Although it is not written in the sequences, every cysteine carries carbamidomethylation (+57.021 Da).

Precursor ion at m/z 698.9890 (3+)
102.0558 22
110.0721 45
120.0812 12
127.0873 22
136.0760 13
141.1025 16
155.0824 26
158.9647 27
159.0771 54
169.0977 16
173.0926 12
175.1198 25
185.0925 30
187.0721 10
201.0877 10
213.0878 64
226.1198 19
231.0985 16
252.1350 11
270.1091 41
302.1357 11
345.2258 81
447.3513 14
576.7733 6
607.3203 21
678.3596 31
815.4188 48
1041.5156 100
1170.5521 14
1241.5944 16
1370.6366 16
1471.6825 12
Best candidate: DAPDGPATEAEPEHAFDGLR
Certainty: 0.99
Mods: none | Theoretical neutral mass: 2093.9290 Da | Precursor error: +7.7 ppm | Matched intensity: 92% | Organism: Equus caballus | Precursor neutral mass: 2093.945 Da | Order not fixed by the main ion series: D1-A2, P3-A7, P12-E13, F16-D17, G18-L19
Labelled peaks: 102.0558: imm E; 110.0721: imm H; 120.0812: imm F; 127.0873: int. GP-CO; 141.1025: int. AP-CO; 155.0824: int. GP; 159.0771: a2; 169.0977: int. AP; 173.0926: int. AT; 175.1198: y1; 185.0925: int. PD-CO; 187.0721: b2; 201.0877: int. EA; 213.0878: int. PD; 226.1198: int. GPA; 231.0985: int. TE; 270.1091: int. PDG; 302.1357: int. ATE; 345.2258: y3; 576.7733: y10-H2O(2+); 607.3203: y5; 678.3596: y6; 815.4188: y7; 1041.5156: y9; 1170.5521: y10; 1241.5944: y11; 1370.6366: y12; 1471.6825: y13

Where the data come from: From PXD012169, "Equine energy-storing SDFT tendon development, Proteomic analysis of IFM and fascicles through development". Biological source: Equus caballus. Sample conditions: material: superficial digital flexor tendon interfascicular matrix. Digestion protease: trypsin. Measured on Q Exactive.